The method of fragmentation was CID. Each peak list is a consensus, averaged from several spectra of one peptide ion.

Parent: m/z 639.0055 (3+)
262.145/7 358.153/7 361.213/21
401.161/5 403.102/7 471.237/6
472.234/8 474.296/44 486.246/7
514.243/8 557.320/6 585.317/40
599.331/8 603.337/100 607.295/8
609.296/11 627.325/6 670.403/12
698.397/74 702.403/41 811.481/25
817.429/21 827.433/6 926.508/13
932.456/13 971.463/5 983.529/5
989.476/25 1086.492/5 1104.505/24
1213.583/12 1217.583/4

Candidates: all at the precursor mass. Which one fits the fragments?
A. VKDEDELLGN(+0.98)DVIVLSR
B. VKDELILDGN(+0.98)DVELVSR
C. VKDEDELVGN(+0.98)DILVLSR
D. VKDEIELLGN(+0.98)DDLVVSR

Answer: B
b and y ions matched in the spectrum: 4 for A, 19 for B, 4 for C and 5 for D.

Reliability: 99%
Peak assignments: y5 603.337, b6 698.397, y4 474.296, y6 702.403, b5 585.317, b7 811.481, y9 989.476, y10 1104.505, y7 817.429, y3 361.213, b8 926.508, y8 932.456, a6 670.403, b11 1213.583, y11 2+ 609.296, b11 2+ 607.295, b4 472.234, y2 262.145, internal DGN(+0.98)D 403.102, internal DEL 358.153, internal KDEL 486.246, a5 557.320, internal DELI 471.237, y10-H2O 1086.492, internal LDGN(+0.98) 401.161, b9 983.529, y9-H2O 971.463, y11 1217.583